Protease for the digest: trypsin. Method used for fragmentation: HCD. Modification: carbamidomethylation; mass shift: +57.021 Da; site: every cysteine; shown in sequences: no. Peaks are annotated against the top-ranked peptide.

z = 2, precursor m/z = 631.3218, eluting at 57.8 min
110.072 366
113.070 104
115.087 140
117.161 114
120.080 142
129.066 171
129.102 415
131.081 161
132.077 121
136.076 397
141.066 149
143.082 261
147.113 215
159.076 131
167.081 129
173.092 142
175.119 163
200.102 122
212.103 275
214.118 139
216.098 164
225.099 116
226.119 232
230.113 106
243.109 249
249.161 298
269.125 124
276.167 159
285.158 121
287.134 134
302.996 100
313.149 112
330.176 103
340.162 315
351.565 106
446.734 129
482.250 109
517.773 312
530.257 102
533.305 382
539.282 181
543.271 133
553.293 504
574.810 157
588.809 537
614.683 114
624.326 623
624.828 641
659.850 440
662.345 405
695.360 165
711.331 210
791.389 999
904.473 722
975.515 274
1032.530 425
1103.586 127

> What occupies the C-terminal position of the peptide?
Arginine, R.

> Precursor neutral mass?
The m/z less the proton mass (1.00728), all multiplied by 2, is 1260.629 Da.

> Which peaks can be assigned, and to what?
y1 +R at 175.119; y2 +T at 276.167; y5 +GSI at 533.305; y6 +E at 662.345; y7 +Q(+0.98) at 791.389; y8 +I at 904.473; y9 +A at 975.515; y10 +G at 1032.530; b2 +GT at 159.076; b3 +A at 230.113; b4 +G at 287.134; b2-H2O at 141.066; b3-H2O at 212.103; b4-H2O at 269.125; b5-H2O at 340.162; b8-H2O at 711.331; a2 at 131.081; AGA internal at 200.102

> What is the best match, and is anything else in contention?
GTAGAIQ(+0.98)EGSITR (99%)

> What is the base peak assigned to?
Peak at m/z 791.389, assigned y7: the last 7 residues (QEGSITR), charge 1+.

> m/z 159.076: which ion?
The annotation at m/z 159.076 is b2, which stands for the first 2 residues (GT), charge 1+.